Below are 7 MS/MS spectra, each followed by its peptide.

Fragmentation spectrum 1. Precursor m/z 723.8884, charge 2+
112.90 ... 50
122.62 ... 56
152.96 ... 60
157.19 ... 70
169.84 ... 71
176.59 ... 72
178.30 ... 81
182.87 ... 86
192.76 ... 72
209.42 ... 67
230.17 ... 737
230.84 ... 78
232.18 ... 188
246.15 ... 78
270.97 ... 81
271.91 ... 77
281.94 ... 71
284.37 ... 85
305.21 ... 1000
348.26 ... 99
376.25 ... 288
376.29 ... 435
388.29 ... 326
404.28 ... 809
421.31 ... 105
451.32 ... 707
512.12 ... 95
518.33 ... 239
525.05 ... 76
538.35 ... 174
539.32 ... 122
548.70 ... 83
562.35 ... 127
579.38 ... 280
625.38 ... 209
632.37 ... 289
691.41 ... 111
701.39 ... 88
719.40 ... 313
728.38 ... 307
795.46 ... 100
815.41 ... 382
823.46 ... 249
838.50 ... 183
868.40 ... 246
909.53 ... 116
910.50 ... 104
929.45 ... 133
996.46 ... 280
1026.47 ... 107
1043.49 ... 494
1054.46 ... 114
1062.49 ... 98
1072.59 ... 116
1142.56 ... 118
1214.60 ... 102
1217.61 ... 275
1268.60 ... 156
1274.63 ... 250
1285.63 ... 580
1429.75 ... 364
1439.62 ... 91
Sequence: [+304.2071]-VNNSC[+45.9877]QK[+304.2071] (90%)
Observed mass: 1445.762 Da
Peak labels: 451.32 = y1 +K[+304.2071]; 579.38 = y2 +Q; 728.38 = y3 +C[+45.9877]; 815.41 = y4 +S; 929.45 = y5 +N; 1043.49 = y6 +N; 404.28 = b1 +[+304.2071]-V; 518.33 = b2 +N; 632.37 = b3 +N; 719.40 = b4 +S; 868.40 = b5 +C[+45.9877]; 996.46 = b6 +Q; 562.35 = y2-17; 1026.47 = y6-17; 701.39 = b4-18; 376.29 = a1; 691.41 = a4; 305.21 = cleaved tag

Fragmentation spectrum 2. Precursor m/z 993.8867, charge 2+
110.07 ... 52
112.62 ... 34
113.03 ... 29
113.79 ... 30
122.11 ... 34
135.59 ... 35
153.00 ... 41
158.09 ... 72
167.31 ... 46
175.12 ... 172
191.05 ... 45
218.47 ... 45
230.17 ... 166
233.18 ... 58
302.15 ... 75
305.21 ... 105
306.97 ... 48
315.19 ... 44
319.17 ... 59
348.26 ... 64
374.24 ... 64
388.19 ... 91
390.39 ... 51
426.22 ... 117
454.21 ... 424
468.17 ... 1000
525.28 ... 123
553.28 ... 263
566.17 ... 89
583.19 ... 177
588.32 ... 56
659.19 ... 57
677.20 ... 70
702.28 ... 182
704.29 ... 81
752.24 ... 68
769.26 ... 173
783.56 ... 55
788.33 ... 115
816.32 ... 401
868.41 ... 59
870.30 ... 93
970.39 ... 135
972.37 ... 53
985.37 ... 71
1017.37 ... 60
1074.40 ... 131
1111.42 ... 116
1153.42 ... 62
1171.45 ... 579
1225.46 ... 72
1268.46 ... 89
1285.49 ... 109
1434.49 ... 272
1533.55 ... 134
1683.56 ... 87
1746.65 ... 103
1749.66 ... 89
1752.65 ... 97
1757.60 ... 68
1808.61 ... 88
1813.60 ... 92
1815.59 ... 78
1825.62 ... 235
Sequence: [+304.2071]-C[+45.9877]VC[+45.9877]NPGFTGEDC[+45.9877]GSR (90%)
Observed mass: 1985.759 Da
Peak labels: 175.12 = y1 +R; 319.17 = y3 +GS; 468.17 = y4 +C[+45.9877]; 583.19 = y5 +D; 769.26 = y7 +GE; 870.30 = y8 +T; 1017.37 = y9 +F; 1074.40 = y10 +G; 1171.45 = y11 +P; 1285.49 = y12 +N; 1434.49 = y13 +C[+45.9877]; 1533.55 = y14 +V; 454.21 = b1 +[+304.2071]-C[+45.9877]; 553.28 = b2 +V; 702.28 = b3 +C[+45.9877]; 816.32 = b4 +N; 970.39 = b6 +PG; 158.09 = y1-17; 302.15 = y3-17; 566.17 = y5-17; 752.24 = y7-17; 1268.46 = y12-17; 426.22 = a1; 525.28 = a2; 788.33 = a4; 985.37 = prec-17^2; 305.21 = cleaved tag

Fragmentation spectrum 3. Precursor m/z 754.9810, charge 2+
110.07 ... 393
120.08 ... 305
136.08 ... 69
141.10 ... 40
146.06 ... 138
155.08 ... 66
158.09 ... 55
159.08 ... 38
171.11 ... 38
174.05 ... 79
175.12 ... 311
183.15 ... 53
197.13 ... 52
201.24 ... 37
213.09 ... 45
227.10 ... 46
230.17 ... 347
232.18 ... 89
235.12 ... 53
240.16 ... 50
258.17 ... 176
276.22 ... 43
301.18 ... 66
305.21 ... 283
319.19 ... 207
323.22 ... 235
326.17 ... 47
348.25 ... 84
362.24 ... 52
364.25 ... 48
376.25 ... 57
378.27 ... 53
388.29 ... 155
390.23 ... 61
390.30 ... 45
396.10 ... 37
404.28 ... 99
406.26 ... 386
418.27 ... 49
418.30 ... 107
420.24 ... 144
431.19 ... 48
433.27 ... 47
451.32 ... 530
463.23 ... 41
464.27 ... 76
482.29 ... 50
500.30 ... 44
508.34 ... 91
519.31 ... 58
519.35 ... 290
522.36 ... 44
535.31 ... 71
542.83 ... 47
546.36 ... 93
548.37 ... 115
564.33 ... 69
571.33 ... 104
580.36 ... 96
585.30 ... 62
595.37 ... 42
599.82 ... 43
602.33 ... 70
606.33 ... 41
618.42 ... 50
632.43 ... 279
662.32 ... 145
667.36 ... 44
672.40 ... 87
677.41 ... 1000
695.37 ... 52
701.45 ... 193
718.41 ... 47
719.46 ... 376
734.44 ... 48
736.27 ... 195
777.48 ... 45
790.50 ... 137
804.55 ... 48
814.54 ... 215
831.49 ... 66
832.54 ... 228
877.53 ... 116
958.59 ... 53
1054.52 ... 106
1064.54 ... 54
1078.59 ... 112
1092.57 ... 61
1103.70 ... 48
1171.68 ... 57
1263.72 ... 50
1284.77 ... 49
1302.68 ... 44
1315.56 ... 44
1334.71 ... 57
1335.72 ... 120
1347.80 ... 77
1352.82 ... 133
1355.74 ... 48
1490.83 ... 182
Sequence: (tmtpro)-TLLSLPEK(tmtpro) (99%)
Chemical formula: C57[13C]14H123N11[15N]4O19; Explained intensity: 37%; Observed mass: 1507.947 Da
Peak labels: 451.32 = y1 +K(tmtpro); 580.36 = y2 +E; 677.41 = y3 +P; 790.50 = y4 +L; 877.53 = y5 +S; 1103.70 = y7 +LL; 406.26 = b1 +(tmtpro)-T; 519.35 = b2 +L; 632.43 = b3 +L; 719.46 = b4 +S; 832.54 = b5 +L; 701.45 = b4-18; 814.54 = b5-18; 378.27 = a1; 804.55 = a5; 305.21 = cleaved tag

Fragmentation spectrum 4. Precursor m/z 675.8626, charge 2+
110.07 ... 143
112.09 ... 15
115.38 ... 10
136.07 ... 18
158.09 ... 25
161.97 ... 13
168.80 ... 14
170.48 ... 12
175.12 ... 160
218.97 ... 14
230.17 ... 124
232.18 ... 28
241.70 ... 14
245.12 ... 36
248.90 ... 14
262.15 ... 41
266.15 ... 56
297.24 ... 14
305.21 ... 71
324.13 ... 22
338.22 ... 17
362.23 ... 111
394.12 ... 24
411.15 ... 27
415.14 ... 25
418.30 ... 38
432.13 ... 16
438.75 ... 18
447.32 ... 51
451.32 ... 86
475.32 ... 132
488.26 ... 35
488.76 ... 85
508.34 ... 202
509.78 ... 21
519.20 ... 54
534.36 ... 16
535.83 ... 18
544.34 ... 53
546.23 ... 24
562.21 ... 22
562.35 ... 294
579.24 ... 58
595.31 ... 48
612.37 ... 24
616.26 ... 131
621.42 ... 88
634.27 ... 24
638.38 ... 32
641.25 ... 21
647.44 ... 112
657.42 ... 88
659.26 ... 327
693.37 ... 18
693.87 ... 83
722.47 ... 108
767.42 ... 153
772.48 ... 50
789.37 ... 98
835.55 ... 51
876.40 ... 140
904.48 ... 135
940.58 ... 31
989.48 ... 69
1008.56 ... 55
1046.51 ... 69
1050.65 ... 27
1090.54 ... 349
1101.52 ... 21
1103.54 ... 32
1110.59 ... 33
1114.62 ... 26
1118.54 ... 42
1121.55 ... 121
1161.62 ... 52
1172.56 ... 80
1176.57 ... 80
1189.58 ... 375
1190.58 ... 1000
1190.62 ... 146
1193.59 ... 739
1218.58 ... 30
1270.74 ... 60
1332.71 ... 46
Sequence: [+304.2071]-GLSLPPAC[+45.9877]SR (90%)
Observed mass: 1349.711 Da
Peak labels: 175.12 = y1 +R; 262.15 = y2 +S; 411.15 = y3 +C[+45.9877]; 579.24 = y5 +PA; 789.37 = y7 +LP; 876.40 = y8 +S; 989.48 = y9 +L; 362.23 = b1 +[+304.2071]-G; 475.32 = b2 +L; 562.35 = b3 +S; 772.48 = b5 +LP; 940.58 = b7 +PA; 158.09 = y1-17; 245.12 = y2-17; 394.12 = y3-17; 562.21 = y5-17; 659.26 = y6-17; 544.34 = b3-18; 657.42 = b4-18; 447.32 = a2; 534.36 = a3; 266.15 = int. PPA; 415.14 = int. PPAC[+45.9877]; 112.09 = R-17 immonium; 305.21 = cleaved tag

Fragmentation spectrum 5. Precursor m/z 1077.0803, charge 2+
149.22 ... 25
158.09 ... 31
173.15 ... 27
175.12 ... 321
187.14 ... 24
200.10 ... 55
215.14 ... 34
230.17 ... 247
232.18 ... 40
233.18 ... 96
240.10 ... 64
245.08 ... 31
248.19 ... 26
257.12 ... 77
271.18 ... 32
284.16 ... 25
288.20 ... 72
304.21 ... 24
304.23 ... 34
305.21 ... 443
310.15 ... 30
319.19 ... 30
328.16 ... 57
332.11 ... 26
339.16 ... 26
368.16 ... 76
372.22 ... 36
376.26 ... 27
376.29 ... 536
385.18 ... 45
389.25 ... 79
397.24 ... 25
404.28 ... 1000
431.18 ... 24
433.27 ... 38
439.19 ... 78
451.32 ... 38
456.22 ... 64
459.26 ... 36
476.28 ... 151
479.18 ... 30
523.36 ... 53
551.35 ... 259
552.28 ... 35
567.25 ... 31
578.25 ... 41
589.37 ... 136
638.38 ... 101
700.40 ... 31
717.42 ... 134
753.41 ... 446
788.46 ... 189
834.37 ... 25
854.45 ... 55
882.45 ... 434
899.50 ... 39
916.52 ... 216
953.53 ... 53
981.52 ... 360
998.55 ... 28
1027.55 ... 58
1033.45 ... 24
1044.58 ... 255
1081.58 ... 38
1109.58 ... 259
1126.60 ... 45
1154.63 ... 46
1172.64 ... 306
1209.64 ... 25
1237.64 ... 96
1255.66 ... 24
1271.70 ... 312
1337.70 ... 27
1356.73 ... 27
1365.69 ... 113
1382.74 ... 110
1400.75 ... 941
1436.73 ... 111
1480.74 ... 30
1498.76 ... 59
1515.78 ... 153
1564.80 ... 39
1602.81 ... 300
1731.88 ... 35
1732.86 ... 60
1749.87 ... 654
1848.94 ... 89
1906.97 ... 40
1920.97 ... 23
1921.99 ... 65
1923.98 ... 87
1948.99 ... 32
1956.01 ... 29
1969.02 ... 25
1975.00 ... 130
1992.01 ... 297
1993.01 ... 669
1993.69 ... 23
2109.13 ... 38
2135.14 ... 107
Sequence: (tmtpro)-VFSDEVQQQAQLSTIR (99%)
Chemical formula: C87[13C]7H154N24[15N]2O31; Explained intensity: 77%; Observed mass: 2152.146 Da
Peak labels: 175.12 = y1 +R; 288.20 = y2 +I; 389.25 = y3 +T; 476.28 = y4 +S; 589.37 = y5 +L; 717.42 = y6 +Q; 788.46 = y7 +A; 916.52 = y8 +Q; 1044.58 = y9 +Q; 1172.64 = y10 +Q; 1271.70 = y11 +V; 1400.75 = y12 +E; 1515.78 = y13 +D; 1602.81 = y14 +S; 1749.87 = y15 +F; 404.28 = b1 +(tmtpro)-V; 551.35 = b2 +F; 638.38 = b3 +S; 753.41 = b4 +D; 882.45 = b5 +E; 981.52 = b6 +V; 1109.58 = b7 +Q; 1237.64 = b8 +Q; 1365.69 = b9 +Q; 1436.73 = b10 +A; 1564.80 = b11 +Q; 158.09 = y1-17; 271.18 = y2-17; 372.22 = y3-17; 459.26 = y4-17; 700.40 = y6-17; 899.50 = y8-17; 1027.55 = y9-17; 1154.63 = y10-18; 1382.74 = y12-18; 1498.76 = y13-17; 1731.88 = y15-18; 1732.86 = y15-17; 376.29 = a1; 523.36 = a2; 854.45 = a5; 953.53 = a6; 1081.58 = a7; 1209.64 = a8; 1337.70 = a9; 187.14 = int. TI-28; 200.10 = int. QA; 215.14 = int. TI; 245.08 = int. DE; 257.12 = int. QQ; 328.16 = int. QQA; 332.11 = int. SDE; 385.18 = int. QQQ; 431.18 = int. SDEV; 456.22 = int. QQQA; 479.18 = int. FSDE; 305.21 = cleaved tag

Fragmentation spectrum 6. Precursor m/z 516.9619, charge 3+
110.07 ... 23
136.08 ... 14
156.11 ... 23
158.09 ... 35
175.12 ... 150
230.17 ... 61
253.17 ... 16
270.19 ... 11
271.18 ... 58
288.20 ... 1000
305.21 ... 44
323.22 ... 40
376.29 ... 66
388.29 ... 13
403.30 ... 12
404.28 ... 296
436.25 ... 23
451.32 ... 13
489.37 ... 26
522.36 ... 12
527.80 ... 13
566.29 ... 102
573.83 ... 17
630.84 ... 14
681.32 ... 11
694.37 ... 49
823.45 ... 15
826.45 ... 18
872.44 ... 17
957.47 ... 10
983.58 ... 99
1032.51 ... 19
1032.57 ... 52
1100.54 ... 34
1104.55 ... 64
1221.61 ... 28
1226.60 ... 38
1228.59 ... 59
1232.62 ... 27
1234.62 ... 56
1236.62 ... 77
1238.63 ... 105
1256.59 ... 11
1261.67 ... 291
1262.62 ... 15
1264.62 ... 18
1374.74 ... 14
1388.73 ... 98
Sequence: (tmtpro)-MK(tmtpro)DYDLR (99%)
Chemical formula: C56[13C]14H115N13[15N]4O19S; Explained intensity: 56%; Observed mass: 1547.864 Da
Peak labels: 175.12 = y1 +R; 288.20 = y2 +L; 566.29 = y4 +YD; 681.32 = y5 +D; 436.25 = b1 +(tmtpro)-M; 983.58 = b3 +K(tmtpro)D; 573.83 = b4^2 +Y; 1261.67 = b5 +D; 158.09 = y1-17; 270.19 = y2-18; 271.18 = y2-17; 136.08 = Y immonium; 305.21 = cleaved tag

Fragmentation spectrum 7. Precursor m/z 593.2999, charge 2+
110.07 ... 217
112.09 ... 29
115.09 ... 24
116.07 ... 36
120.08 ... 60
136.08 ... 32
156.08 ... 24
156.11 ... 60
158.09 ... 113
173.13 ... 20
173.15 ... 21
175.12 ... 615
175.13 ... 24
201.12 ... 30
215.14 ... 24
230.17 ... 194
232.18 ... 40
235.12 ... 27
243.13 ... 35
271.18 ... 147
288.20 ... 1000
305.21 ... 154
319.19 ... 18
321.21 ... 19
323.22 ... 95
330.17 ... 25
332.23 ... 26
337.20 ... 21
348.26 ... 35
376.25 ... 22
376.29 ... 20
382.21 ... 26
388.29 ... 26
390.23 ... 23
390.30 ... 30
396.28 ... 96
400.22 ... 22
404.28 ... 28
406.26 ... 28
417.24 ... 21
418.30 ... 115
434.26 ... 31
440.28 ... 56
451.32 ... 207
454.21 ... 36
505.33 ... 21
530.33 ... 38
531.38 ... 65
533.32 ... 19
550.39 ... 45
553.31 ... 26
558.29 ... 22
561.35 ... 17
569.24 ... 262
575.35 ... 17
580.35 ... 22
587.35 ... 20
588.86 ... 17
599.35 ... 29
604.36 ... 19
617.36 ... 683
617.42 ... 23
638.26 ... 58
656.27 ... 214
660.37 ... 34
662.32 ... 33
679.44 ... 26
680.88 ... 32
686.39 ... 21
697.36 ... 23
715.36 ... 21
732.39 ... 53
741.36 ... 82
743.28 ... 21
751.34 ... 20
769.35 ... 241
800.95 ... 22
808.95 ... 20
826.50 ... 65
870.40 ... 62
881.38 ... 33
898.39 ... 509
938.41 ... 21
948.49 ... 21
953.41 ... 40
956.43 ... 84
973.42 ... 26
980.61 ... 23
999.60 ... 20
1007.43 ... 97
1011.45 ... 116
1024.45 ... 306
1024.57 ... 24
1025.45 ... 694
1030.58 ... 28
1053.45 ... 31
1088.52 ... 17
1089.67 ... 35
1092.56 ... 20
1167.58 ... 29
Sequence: [+304.2071]-C[+45.9877]DSLELR (90%)
Observed mass: 1184.585 Da
Peak labels: 175.12 = y1 +R; 288.20 = y2 +L; 417.24 = y3 +E; 530.33 = y4 +L; 617.36 = y5 +S; 732.39 = y6 +D; 454.21 = b1 +[+304.2071]-C[+45.9877]; 569.24 = b2 +D; 656.27 = b3 +S; 769.35 = b4 +L; 898.39 = b5 +E; 158.09 = y1-17; 271.18 = y2-17; 400.22 = y3-17; 599.35 = y5-18; 715.36 = y6-17; 638.26 = b3-18; 751.34 = b4-18; 741.36 = a4; 870.40 = a5; 173.13 = int. SL-28; 201.12 = int. SL; 215.14 = int. LE-28; 243.13 = int. LE; 330.17 = int. SLE; 112.09 = R-17 immonium; 305.21 = cleaved tag

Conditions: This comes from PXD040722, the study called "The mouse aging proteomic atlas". The biological material was derived from Mus musculus. Digested with trypsin. Acquisition was done on Orbitrap Fusion Lumos.